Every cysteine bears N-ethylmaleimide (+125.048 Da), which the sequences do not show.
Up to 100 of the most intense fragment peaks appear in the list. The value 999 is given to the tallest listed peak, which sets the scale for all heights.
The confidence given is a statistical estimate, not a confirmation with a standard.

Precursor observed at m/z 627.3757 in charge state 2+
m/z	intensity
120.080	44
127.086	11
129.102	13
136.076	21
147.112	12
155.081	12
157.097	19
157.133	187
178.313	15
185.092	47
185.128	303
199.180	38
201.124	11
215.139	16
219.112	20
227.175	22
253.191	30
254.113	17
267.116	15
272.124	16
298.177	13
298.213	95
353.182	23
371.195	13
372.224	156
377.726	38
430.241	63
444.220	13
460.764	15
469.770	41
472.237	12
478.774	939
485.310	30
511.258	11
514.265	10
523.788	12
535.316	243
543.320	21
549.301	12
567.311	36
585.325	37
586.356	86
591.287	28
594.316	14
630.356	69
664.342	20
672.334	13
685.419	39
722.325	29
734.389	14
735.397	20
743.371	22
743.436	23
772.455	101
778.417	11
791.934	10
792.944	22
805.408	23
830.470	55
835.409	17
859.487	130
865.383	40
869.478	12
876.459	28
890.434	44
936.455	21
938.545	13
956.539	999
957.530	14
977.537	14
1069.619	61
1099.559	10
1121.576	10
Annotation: 127.086 int(PG-CO), 129.102 y1-H2O, 147.112 y1, 155.081 int(PG), 157.097 int(PS-CO), 157.133 a2, 185.092 int(PS), 185.128 b2, 199.180 int(II-CO), 201.124 y2-NH3, 215.139 int(TL), 227.175 int(II), 254.113 int(PSS-H2O), 272.124 int(PSS), 298.177 int(IPS), 298.213 b3, 371.195 int(PSSV), 372.224 y4, 377.726 y8-H2O++, 469.770 y10-H2O++, 472.237 int(PSSVT), 478.774 y10++, 485.310 y5, 535.316 y11++, 585.325 int(PSSVTL), 586.356 y6, 685.419 y7, 772.455 y8, 859.487 y9, 956.539 y10, 1069.619 y11
Candidate peptides:
  AIIPSSVTLPGAK (99%)
Modified residues: none
Elemental formula: C57H100N14O17
Calculated mass: 1252.7391 Da
Precursor mass error: -1.8 ppm
Matched intensity: 80%
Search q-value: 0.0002
Precursor neutral mass: 1252.737 Da

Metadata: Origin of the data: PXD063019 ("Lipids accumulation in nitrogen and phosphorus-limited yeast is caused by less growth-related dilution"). Species listed for the study: Yarrowia lipolytica and Rhodotorula toruloides. Recorded for this sample: strain: IFO0880; material: cells; method: label-free data-dependent acquisition, Orbitrap Fusion Lumos. The digestion used trypsin. The experiment used HCD for fragmentation.